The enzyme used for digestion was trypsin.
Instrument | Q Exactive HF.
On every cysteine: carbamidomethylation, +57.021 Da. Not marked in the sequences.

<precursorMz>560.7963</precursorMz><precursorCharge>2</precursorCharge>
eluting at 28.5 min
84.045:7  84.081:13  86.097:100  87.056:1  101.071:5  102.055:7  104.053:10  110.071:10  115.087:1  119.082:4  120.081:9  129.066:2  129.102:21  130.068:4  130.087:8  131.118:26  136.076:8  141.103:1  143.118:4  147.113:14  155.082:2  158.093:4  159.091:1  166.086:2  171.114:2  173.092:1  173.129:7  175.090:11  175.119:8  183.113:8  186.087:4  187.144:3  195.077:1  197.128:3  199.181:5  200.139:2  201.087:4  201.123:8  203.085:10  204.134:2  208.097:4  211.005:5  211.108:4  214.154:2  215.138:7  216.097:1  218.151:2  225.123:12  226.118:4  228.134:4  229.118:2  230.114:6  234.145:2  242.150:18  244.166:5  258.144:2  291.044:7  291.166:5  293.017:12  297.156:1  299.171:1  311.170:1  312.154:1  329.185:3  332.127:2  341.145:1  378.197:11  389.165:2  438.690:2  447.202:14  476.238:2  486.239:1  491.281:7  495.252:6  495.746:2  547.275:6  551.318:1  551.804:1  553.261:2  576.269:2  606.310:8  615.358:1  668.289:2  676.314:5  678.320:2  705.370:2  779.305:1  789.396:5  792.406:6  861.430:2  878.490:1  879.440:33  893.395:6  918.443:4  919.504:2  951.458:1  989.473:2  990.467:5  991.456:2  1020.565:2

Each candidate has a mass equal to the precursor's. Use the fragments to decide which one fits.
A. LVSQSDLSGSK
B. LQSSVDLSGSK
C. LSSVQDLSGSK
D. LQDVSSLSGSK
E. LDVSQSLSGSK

It's B: LQSSVDLSGSK. The matched b and y ions number 6 for A, 11 for B, 7 for C, 7 for D and 6 for E.

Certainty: confident
Fragment annotation: [(84.045, "imm. Q-NH3"), (84.081, "imm. K-NH3"), (86.097, "imm. L/I"), (101.071, "imm. Q"), (129.102, "y(1)-H2O"), (130.087, "y(1)-NH3"), (147.113, "y(1)"), (173.129, "internal-LS-CO"), (183.113, "internal-LS-H2O"), (201.123, "internal-LS"), (214.154, "a(2)"), (216.097, "internal-QS"), (225.123, "b(2)-NH3"), (229.118, "internal-DL"), (234.145, "y(2)"), (242.150, "b(2)"), (258.144, "internal-LSG"), (291.166, "y(3)"), (311.170, "b(3)-H2O"), (312.154, "b(3)-NH3"), (329.185, "b(3)"), (378.197, "y(4)"), (389.165, "internal-SSVD"), (491.281, "y(5)"), (495.252, "y(10)-H2O 2+"), (495.746, "y(10)-NH3 2+"), (606.310, "y(6)"), (705.370, "y(7)"), (792.406, "y(8)"), (861.430, "y(9)-H2O"), (879.440, "y(9)"), (990.467, "y(10)-NH3")]